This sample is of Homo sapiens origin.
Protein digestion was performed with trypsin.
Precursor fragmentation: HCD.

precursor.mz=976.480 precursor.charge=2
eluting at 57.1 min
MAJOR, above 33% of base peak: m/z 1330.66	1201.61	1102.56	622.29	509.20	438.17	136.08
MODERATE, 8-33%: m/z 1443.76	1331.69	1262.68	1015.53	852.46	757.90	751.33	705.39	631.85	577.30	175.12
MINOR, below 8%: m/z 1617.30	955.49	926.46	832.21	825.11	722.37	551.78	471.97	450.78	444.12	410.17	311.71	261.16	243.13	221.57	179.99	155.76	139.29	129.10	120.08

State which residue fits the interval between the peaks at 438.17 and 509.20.
The two peaks differ by 71.03; this matches alanine (A), residue mass 71.04.

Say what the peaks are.
120.08,Imm-F
136.08,Imm-Y
175.12,y1
243.13,internal-LE
410.17,a3
438.17,b3
509.20,b4
551.78,y9++
577.30,y5
622.29,b5
705.39,y6
722.37,y12++
751.33,b6
757.90,y13++
852.46,y7
1015.53,y8
1102.56,y9
1201.61,y10
1330.66,y11
1443.76,y12

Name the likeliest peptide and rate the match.
1. [Gln->pyro-Glu]-QYYALEVSYFKSSLDR (near certain)

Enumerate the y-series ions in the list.
y1, y5, y6, y7, y8, y9, y10, y11, y12 and y13.

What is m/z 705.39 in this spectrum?
The peak at m/z 705.39 is the ion y6, which here means the last 6 residues (KSSLDR), charge 1+.